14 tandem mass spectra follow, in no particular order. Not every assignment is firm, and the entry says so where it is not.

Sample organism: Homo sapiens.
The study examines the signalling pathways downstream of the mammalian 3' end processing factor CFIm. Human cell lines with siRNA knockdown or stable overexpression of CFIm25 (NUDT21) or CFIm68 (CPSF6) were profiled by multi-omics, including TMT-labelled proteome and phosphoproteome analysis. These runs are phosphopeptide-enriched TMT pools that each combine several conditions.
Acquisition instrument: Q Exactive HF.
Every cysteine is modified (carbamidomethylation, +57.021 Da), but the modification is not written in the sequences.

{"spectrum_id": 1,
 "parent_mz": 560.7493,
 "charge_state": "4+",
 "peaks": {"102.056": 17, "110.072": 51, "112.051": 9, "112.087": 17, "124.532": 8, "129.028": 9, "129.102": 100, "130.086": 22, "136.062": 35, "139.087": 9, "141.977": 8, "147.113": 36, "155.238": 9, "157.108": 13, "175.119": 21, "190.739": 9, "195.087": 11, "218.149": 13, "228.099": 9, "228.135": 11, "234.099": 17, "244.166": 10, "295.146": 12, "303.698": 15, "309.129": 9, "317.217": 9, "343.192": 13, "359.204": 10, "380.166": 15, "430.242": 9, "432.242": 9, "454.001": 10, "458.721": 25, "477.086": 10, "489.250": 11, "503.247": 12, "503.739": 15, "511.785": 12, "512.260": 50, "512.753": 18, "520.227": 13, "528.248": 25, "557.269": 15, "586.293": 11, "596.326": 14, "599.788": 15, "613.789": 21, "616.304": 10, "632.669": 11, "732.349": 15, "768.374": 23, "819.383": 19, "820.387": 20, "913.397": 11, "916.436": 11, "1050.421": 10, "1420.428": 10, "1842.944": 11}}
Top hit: no confident match

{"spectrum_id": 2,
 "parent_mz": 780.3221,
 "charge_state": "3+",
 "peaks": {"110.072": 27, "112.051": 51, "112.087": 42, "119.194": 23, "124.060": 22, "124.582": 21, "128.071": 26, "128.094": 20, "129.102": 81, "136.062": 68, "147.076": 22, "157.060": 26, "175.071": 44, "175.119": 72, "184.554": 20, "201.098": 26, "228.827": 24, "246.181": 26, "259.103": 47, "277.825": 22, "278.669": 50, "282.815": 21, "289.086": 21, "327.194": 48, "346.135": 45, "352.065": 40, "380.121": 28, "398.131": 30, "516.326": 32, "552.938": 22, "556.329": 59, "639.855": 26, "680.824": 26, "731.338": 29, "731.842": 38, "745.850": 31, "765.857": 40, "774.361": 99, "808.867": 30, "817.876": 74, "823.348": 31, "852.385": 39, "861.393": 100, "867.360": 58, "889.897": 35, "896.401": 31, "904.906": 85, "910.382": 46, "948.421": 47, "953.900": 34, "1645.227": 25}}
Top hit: no confident match

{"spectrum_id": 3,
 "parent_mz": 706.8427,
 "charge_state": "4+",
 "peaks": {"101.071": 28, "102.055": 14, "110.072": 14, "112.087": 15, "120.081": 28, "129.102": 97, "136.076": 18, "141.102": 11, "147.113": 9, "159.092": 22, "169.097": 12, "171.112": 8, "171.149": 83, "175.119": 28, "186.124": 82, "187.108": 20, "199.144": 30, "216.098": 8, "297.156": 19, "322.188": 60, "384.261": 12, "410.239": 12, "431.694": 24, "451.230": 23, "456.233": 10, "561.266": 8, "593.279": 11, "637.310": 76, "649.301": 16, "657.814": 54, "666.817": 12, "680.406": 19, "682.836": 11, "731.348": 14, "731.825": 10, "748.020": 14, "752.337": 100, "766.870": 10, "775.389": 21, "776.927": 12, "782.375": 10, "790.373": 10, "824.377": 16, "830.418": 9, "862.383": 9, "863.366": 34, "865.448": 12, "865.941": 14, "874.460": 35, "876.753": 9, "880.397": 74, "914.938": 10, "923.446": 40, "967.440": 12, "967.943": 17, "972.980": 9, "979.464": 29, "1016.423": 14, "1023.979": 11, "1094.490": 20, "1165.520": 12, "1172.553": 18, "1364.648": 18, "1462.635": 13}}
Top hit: VVGKPAQLGTQRS[+79.9663]QEADVQDWEFR [85%]; else VVGKPAQLGT[+79.9663]QRSQEADVQDWEFR [15%]
Localization is not certain.
Formula: C119H187N36O42P
Explained intensity: 70%
Fragment matches (top candidate):
Q immonium	101.071
E immonium	102.055
R-NH3 immonium	112.087
F immonium	120.081
int PA-CO	141.102
W immonium	159.092
int PA	169.097
int LG	171.112
a2	171.149
y1	175.119
int GK	186.124
b2	199.144
int PAQ	297.156
y2	322.188
b4	384.261
int PAQL	410.239
y6-H2O++	431.694
y3	451.230
y4	637.310
b7	680.406
y5	752.337
y13-H3PO4++	824.377
b15++	830.418
y6-H2O	862.383
y6-NH3	863.366
b16++	865.941
b17-H3PO4++	874.460
y6	880.397
b17-NH3++	914.938
b17++	923.446
y16-H3PO4++	967.440
y16-H3PO4++ isotope	967.943
b18++	972.980
y7	979.464
y16++	1016.423
y17-H3PO4++	1023.979
y8	1094.490
y9	1165.520

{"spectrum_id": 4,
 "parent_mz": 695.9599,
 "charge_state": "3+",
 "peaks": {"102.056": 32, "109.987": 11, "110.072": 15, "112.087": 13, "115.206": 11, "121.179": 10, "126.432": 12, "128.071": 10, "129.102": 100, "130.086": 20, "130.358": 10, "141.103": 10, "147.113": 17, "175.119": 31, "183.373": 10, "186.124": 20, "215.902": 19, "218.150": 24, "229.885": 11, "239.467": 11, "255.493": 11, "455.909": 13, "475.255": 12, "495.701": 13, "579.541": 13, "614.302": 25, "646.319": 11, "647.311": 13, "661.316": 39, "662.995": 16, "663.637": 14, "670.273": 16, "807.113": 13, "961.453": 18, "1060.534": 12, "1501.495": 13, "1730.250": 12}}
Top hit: no confident match

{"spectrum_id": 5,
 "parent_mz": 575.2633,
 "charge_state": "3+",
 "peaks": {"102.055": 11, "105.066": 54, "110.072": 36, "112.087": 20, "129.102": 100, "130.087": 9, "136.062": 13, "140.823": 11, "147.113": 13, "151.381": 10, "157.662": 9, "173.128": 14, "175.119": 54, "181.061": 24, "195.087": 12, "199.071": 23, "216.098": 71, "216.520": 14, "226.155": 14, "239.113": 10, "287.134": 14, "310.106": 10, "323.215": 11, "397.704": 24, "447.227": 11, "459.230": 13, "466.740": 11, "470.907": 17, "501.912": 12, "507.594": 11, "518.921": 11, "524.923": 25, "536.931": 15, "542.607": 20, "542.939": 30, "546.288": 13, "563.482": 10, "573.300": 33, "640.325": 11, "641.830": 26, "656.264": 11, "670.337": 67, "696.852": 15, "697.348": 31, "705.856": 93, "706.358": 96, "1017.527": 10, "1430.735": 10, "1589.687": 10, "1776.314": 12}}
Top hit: none found

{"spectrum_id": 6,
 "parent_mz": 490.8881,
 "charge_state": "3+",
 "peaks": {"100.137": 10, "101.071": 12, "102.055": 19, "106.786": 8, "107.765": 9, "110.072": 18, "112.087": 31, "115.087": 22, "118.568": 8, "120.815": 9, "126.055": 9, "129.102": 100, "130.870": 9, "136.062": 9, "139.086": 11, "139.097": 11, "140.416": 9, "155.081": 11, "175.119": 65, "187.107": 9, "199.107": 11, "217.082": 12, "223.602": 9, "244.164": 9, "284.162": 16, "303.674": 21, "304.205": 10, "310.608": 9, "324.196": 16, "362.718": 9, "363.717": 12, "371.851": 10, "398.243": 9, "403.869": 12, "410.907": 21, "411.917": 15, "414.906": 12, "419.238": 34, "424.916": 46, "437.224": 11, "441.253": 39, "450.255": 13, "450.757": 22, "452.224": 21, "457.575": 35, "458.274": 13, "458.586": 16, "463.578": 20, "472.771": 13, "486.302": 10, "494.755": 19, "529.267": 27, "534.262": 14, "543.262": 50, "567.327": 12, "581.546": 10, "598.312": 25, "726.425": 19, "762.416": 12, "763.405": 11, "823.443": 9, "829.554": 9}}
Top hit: ESVS[+79.9663]PEDSEKKR [99%]
Formula: C56H96N17O27P
Explained intensity: 19%
Fragment matches:
a1	102.055
R-NH3 immonium	112.087
y1	175.119
b2	217.082
y5++	324.196
y7-H2O++	437.224
y8++	494.755
y9-H3PO4++	529.267
y6	762.416

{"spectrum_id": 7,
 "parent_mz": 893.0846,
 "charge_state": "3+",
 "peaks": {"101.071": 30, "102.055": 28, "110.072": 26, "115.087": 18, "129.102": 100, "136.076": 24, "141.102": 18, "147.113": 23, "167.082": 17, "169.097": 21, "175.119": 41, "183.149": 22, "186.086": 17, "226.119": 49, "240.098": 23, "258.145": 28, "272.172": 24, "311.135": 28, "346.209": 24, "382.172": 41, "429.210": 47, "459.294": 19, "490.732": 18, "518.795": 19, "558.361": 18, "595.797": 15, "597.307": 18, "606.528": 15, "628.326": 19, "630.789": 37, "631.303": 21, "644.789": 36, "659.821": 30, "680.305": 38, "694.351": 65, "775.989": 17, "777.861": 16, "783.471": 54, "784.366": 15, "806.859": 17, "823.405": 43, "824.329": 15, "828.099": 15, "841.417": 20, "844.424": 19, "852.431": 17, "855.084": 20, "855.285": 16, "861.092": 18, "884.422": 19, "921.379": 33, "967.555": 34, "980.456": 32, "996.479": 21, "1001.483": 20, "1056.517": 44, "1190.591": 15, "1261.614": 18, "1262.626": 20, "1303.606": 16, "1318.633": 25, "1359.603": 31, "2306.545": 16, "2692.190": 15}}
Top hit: unidentified

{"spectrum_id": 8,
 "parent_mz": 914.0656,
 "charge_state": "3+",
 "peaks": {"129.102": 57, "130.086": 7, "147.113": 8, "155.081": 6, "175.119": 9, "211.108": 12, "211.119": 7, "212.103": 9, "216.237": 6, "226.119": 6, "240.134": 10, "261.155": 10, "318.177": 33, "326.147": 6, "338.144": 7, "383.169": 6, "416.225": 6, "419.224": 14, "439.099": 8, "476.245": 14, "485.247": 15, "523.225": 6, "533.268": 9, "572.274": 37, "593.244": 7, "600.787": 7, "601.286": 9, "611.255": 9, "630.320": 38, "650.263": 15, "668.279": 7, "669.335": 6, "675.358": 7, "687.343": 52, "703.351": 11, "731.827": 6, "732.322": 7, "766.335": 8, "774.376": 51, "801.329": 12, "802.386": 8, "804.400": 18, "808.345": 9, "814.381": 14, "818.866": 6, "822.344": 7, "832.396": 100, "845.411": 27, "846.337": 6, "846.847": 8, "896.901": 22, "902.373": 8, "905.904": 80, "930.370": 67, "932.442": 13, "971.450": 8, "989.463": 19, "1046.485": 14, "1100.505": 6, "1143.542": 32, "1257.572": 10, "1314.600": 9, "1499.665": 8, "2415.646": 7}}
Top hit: ARTSS[+79.9663]FAEPGGGGGGGGGGPGGSASGPGGTGGGK [75%]; else ARTS[+79.9663]SFAEPGGGGGGGGGGPGGSASGPGGTGGGK [15%]; else ART[+79.9663]SSFAEPGGGGGGGGGGPGGSASGPGGTGGGK [10%]
Localization is not certain.
Fragment matches (top candidate):
y1-H2O	129.102
y1-NH3	130.086
y1	147.113
int PG	155.081
b2-NH3	211.119
int PGG	212.103
y3	261.155
y4	318.177
int PGGGG	326.147
int PGGGGG	383.169
b4	416.225
y5	419.224
y6	476.245
b5-H3PO4	485.247
y7	533.268
y15++	572.274
y16++	600.787
y16++ isotope	601.286
y8	630.320
y9-H2O	669.335
y9	687.343
b7-H3PO4	703.351
y10	774.376
b7	801.329
b8-H3PO4	832.396
y11	845.411
y26-H2O++	896.901
a8	902.373
y26++	905.904
b8	930.370
y12	932.442
y13-H2O	971.450
y13	989.463
y14	1046.485
b12-H3PO4	1100.505
y15	1143.542
y17	1257.572
y18	1314.600
b19-H3PO4	1499.665

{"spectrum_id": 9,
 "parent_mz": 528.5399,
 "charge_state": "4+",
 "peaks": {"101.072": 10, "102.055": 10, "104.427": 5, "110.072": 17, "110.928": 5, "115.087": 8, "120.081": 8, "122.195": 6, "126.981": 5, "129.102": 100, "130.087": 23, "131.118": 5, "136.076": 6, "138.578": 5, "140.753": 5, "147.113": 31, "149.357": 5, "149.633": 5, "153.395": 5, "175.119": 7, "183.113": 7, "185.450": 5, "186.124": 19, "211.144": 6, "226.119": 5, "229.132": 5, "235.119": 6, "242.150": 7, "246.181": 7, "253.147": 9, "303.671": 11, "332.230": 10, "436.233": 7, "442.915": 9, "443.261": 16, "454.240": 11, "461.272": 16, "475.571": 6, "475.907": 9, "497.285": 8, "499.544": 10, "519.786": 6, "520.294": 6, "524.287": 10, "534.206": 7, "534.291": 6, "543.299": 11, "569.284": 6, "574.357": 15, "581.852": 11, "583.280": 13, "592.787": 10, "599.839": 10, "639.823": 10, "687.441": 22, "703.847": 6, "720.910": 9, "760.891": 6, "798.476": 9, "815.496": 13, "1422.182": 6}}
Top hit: EVRS[+79.9663]PTKAPHLQLIEGKK [90%]; else EVRSPT[+79.9663]KAPHLQLIEGKK [5%]
Localization is not certain.
Formula: C90H156N27O29P
Explained intensity: 66%
Fragment matches (top candidate):
Q immonium	101.072
a1	102.055
H immonium	110.072
y1-H2O	129.102
y1-NH3	130.087
y1	147.113
int GK	186.124
int PH	235.119
int LQ	242.150
y3	332.230
y4-H2O	443.261
b4-H3PO4	454.240
y4	461.272
b12+++	475.571
b12+++ isotope	475.907
precursor-NH3++++	524.287
b4-H2O	534.206
b10-H3PO4++	543.299
y5	574.357
y10++	581.852
b10-H2O++	583.280
b11-H3PO4++	599.839
b11-H2O++	639.823
y6	687.441
b12-H2O++	703.847
b13-NH3++	760.891
y7-NH3	798.476
y7	815.496

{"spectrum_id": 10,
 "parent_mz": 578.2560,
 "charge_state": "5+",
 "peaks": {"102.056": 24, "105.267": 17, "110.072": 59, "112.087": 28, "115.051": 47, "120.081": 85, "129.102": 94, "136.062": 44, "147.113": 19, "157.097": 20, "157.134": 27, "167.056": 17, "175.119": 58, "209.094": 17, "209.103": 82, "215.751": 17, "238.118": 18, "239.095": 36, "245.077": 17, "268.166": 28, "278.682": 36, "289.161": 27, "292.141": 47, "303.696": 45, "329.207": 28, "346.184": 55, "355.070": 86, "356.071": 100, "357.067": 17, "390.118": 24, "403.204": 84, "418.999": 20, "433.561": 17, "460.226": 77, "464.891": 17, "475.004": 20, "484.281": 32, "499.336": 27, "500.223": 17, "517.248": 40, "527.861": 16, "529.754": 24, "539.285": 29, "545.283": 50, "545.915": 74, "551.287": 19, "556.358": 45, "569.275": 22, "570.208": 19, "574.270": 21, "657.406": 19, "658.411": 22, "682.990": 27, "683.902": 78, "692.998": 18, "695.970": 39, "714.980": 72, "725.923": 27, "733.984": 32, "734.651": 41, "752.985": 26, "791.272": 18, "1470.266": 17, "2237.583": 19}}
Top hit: unassigned

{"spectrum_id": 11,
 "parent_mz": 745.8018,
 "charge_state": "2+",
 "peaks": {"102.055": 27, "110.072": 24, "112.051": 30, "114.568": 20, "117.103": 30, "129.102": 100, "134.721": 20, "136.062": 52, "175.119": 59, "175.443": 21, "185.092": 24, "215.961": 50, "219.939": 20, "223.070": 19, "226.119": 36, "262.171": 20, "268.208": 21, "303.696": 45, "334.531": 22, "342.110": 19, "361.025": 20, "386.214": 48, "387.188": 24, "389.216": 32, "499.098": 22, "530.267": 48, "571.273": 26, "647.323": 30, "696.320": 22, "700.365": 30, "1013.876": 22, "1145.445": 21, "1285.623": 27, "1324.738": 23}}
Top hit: no reliable match

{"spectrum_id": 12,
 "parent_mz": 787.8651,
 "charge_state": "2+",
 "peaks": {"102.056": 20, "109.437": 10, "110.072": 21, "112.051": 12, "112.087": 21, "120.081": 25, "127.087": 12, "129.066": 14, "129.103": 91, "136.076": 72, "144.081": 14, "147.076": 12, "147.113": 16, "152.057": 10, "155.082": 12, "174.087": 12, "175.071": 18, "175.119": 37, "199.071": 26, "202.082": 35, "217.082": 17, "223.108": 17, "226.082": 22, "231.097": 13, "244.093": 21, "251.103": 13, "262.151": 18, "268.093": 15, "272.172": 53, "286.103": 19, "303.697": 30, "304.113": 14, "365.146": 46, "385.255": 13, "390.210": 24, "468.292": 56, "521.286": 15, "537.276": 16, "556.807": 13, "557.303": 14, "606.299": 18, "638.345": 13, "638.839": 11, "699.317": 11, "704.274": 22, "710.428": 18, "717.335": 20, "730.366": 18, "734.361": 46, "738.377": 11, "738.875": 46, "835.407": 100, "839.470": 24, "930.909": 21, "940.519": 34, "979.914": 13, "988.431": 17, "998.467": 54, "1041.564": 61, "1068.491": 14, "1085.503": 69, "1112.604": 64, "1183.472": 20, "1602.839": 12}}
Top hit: NSYATTENKT[+79.9663]LPR [99%]
Formula: C63H104N19O26P
Explained intensity: 40%
Fragment matches:
E immonium	102.056
R-NH3 immonium	112.087
Y immonium	136.076
a2	174.087
y1	175.119
b2	202.082
y2	272.172
b3	365.146
y3	385.255
y4-H3PO4	468.292
y9-H3PO4++	521.286
y10-H3PO4++	556.807
y10-H3PO4++ isotope	557.303
y11-H3PO4++	638.345
y11-H3PO4++ isotope	638.839
y6-H3PO4	710.428
precursor-H3PO4++	738.875
y7-H3PO4	839.470
y8-H3PO4	940.519
y9-H3PO4	1041.564
y10-H3PO4	1112.604

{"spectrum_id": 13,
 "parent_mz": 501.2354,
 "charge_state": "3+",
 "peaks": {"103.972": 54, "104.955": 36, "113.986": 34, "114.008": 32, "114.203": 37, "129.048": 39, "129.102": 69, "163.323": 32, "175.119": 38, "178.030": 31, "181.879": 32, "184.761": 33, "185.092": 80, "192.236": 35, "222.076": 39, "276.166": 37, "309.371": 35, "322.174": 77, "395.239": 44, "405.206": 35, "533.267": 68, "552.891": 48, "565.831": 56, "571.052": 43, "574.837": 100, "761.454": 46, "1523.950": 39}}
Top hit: unassigned

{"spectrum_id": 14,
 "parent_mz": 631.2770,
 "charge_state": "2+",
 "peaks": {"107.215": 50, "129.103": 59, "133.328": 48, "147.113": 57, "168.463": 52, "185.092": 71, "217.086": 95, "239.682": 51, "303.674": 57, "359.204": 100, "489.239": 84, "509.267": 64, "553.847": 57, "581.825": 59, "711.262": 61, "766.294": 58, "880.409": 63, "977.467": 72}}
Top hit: unknown